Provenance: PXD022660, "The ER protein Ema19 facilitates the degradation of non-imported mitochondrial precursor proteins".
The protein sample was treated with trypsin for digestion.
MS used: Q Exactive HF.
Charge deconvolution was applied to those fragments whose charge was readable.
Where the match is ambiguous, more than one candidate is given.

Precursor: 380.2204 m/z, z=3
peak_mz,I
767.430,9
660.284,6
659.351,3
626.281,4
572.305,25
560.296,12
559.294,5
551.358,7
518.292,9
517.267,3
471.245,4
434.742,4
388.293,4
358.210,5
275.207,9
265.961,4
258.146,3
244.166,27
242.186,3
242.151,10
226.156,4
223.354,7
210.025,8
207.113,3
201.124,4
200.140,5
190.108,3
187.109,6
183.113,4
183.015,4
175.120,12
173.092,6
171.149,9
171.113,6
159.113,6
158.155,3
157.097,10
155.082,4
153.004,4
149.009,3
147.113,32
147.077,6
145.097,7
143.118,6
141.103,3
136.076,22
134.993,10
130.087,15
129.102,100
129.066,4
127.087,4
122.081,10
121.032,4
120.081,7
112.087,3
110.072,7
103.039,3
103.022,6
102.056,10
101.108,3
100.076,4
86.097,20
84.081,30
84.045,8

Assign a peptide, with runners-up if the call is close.
AKATSEYLKK - 99%

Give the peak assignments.
y1 = 147.113; y2 = 275.207; y3 = 388.293; y4 = 551.358; y6 = 767.430; y7²⁺ = 434.742; b2 = 200.140; y1-H2O = 129.102; y1-NH3 = 130.087; b2-NH3 = 183.113; b3-H2O²⁺ = 127.087; imm E-H2O = 84.045; imm K-NH3 = 84.081; imm L/I = 86.097; imm K = 101.108; imm E = 102.056; imm Y = 136.076

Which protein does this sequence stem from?
Glutamate synthase [NADH] (GLT1, Q12680, Saccharomyces cerevisiae), residues 1566 to 1575.

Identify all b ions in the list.
b2.

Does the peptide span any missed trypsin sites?
The enzyme failed to cut after K2 and K9, giving a count of 2.